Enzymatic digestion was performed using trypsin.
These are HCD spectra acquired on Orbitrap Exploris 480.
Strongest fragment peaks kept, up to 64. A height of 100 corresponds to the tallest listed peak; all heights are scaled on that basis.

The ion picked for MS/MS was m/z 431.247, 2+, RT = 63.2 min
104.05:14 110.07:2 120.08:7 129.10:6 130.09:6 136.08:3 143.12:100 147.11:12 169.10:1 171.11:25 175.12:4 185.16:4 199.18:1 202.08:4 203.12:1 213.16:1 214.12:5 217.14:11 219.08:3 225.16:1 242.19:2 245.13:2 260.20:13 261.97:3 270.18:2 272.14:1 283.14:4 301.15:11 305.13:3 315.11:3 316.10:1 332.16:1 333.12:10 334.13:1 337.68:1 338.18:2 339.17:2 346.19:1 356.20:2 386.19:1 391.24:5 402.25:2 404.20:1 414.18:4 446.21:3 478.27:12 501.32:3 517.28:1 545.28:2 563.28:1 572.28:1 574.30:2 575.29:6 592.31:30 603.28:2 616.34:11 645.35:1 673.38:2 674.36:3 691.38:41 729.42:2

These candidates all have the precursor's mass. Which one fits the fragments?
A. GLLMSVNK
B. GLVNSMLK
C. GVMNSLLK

B fits best. Counting the matched b and y ions gives 4 for A, 9 for B and 2 for C.

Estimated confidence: 0.99
Annotation: 104.05 (immonium M); 129.10 (y1-H2O); 130.09 (y1-NH3); 143.12 (a2); 147.11 (y1); 171.11 (b2); 185.16 (internal-LV-CO); 202.08 (internal-NS); 213.16 (internal-LV); 214.12 (internal-VN); 219.08 (internal-SM); 242.19 (a3); 260.20 (y2); 270.18 (b3); 283.14 (internal-VNS-H2O); 301.15 (internal-VNS); 315.11 (internal-NSM-H2O); 332.16 (internal-SML); 333.12 (internal-NSM); 337.68 (y6-NH3++); 346.19 (y6++); 391.24 (y3); 446.21 (internal-NSML); 478.27 (y4); 574.30 (y5-H2O); 575.29 (y5-NH3); 592.31 (y5); 673.38 (y6-H2O); 674.36 (y6-NH3); 691.38 (y6)
Probable co-eluting peptide: MIDVLNR, charge 2, m/z 430.74; its peaks: 175.12 (y1); 245.13 (b2); 402.25 (y3); 501.32 (y4); 616.34 (y5); 729.42 (y6)